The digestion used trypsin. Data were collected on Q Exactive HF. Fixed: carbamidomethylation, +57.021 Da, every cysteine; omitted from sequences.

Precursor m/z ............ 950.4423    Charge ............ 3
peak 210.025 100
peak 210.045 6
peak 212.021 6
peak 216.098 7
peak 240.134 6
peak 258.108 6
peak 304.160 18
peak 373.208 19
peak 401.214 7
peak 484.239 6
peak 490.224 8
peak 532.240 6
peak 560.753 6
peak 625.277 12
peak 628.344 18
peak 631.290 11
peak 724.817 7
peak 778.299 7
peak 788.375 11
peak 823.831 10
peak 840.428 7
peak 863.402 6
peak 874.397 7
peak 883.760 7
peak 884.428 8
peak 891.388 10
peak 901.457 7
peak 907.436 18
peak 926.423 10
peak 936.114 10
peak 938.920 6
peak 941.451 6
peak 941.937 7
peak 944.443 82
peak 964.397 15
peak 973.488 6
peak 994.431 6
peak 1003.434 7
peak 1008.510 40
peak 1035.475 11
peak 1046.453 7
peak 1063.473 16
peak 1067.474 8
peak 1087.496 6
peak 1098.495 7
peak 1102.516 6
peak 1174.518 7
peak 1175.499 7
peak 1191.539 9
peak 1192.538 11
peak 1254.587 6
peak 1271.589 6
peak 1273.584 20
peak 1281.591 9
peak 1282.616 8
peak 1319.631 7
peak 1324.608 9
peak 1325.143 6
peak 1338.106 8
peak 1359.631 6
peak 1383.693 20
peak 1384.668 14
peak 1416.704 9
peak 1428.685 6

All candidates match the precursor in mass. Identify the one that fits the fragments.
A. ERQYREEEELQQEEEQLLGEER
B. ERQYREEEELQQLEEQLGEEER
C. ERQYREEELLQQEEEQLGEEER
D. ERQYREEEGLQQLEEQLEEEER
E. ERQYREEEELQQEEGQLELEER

A fits best.

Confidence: 0.99
Annotated peaks: y2 304.160, y4 490.224, b8²⁺ 560.753, b9²⁺ 625.277, b13²⁺ 874.397, b14²⁺ 938.920, precursor-H2O³⁺ 944.443, y8 973.488, b15-H2O²⁺ 994.431, b15²⁺ 1003.434, b16²⁺ 1067.474, y9 1102.516, b20²⁺ 1273.584, b21²⁺ 1338.106, y11 1359.631